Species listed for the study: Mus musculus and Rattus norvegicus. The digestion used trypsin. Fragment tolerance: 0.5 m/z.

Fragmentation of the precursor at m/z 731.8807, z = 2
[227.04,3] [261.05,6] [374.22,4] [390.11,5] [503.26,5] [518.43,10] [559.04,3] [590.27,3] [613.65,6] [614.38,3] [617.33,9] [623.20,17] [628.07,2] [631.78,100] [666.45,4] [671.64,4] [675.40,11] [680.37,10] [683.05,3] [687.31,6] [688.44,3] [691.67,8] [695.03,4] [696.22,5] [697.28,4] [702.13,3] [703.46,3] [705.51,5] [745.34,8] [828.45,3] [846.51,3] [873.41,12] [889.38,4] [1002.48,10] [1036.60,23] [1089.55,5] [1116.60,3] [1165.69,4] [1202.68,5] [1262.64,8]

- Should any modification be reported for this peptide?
  No modifications to list.

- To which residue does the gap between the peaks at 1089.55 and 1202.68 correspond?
  Subtraction gives 113.13, which matches the residue mass of leucine or isoleucine (L/I) (113.08).

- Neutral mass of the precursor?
  1461.747 Da; that is (m/z − 1.00728) times 2.

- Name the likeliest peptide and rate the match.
  LSPEYKQNEINK
Match confidence: firm, 99%

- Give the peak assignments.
  261.05 = y2, 374.22 = y3, 503.26 = y4, 590.27 = b5, 617.33 = y5, 631.78 = y10 2+, 675.40 = y11 2+, 745.34 = y6, 828.45 = b7-H2O, 846.51 = b7, 873.41 = y7, 1036.60 = y8, 1089.55 = b9, 1165.69 = y9, 1202.68 = b10, 1262.64 = y10

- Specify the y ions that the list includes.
  y2, y3, y4, y5, y6, y7, y8, y9, y10 and y11.

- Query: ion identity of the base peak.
  The ion observed at m/z 631.78 is y10 2+. It represents the last 10 residues (PEYKQNEINK), charge 2+.

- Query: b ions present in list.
  b5, b7, b9 and b10.